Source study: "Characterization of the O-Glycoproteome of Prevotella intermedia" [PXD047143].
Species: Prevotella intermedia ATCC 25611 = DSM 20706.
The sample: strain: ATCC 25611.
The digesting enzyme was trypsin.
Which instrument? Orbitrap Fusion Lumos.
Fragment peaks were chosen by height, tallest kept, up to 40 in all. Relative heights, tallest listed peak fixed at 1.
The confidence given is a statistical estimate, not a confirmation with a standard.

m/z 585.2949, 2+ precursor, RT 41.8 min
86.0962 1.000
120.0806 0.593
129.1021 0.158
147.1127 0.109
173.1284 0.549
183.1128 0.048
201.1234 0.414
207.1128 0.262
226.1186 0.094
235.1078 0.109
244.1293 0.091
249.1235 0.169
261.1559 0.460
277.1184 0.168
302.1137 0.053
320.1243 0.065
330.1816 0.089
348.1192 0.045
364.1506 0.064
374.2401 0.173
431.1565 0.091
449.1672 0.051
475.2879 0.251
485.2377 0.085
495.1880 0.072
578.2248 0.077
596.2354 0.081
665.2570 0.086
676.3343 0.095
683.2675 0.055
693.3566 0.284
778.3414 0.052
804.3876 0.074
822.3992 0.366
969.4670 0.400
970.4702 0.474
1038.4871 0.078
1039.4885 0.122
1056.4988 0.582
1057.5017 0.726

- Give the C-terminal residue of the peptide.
  Lysine, i.e. K.

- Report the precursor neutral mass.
  First m/z − 1.00728, then × 2: 1168.575 Da.

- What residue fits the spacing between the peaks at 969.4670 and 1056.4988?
  Difference 87.0318, in line with serine (S) (residue mass 87.0320).

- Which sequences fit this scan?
  ISFEW[Dioxidation]TINK - 0.90

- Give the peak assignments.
  - 86.10: Imm-L/I
- 120.08: Imm-F
- 129.10: y1-H2O
- 147.11: y1
- 173.13: a2
- 183.11: b2-H2O
- 201.12: b2
- 207.11: int(SF-CO)
- 235.11: int(SF)
- 244.13: y2-NH3
- 249.12: int(FE-CO)
- 261.16: y2
- 277.12: int(FE)
- 302.11: int(W[Dioxidation]T-H2O)
- 320.12: int(W[Dioxidation]T)
- 330.18: b3-H2O
- 348.12: int(EW[Dioxidation])
- 364.15: int(SFE)
- 374.24: y3
- 431.16: int(EW[Dioxidation]T-H2O)
- 449.17: int(EW[Dioxidation]T)
- 475.29: y4
- 485.24: y7++
- 495.19: int(FEW[Dioxidation])
- 596.24: int(FEW[Dioxidation]T)
- 676.33: y5-NH3
- 693.36: y5
- 778.34: b6-H2O
- 804.39: y6-H2O
- 822.40: y6
- 969.47: y7
- 970.47: y7 isotope
- 1038.49: y8-H2O
- 1056.50: y8
- 1057.50: y8 isotope

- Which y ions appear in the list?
  y1, y2, y3, y4, y5, y6, y7 and y8.

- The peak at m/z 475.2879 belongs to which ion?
  The peak at m/z 475.2879 is y4: the last 4 residues (TINK), charge 1+.